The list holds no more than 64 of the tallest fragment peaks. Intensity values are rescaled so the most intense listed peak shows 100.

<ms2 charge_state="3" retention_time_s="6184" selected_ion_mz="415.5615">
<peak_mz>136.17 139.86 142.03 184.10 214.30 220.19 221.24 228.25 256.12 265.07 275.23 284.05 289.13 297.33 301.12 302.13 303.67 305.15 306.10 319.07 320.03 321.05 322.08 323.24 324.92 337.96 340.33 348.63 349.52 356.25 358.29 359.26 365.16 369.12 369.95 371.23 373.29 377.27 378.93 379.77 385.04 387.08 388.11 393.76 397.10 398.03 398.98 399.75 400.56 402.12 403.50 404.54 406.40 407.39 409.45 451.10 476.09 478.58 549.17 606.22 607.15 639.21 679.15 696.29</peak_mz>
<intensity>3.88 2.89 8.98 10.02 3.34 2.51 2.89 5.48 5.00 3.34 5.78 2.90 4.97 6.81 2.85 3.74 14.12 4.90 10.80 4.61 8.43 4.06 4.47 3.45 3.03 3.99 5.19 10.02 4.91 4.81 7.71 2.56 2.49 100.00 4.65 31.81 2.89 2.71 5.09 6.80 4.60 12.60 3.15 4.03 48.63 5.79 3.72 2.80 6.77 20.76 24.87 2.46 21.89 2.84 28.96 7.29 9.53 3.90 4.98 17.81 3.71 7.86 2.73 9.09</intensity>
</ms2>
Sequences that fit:
1) [TMTpro]-NGYGFINR	95%
PTMs: a TMTpro tag on the N-terminus
Bond coverage: 5 of 7
Assignments: 289.13 -> y2, 303.67 -> y5++, 320.03 -> b3++, 348.63 -> b4++, 402.12 -> y3, 409.45 -> precursor-H2O+++, 476.09 -> b2, 549.17 -> y4, 606.22 -> y5, 607.15 -> y5 isotope, 639.21 -> b3, 696.29 -> b4

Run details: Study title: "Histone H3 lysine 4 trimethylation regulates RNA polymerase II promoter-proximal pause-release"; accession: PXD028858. Material from Mus musculus was analysed. Sample details: strain: E14 embryonic stem cells, DPY30-mAID; material: cells; extract: immunoprecipitate; mixed conditions: vehicle (DMSO) 0 h and auxin 8 h; anti-RNA polymerase II and IgG control pull-downs. Peptides were produced with trypsin as the protease. Acquired on Orbitrap Fusion Lumos with CID. Low-resolution MS/MS; allow 0.5 m/z on fragment masses.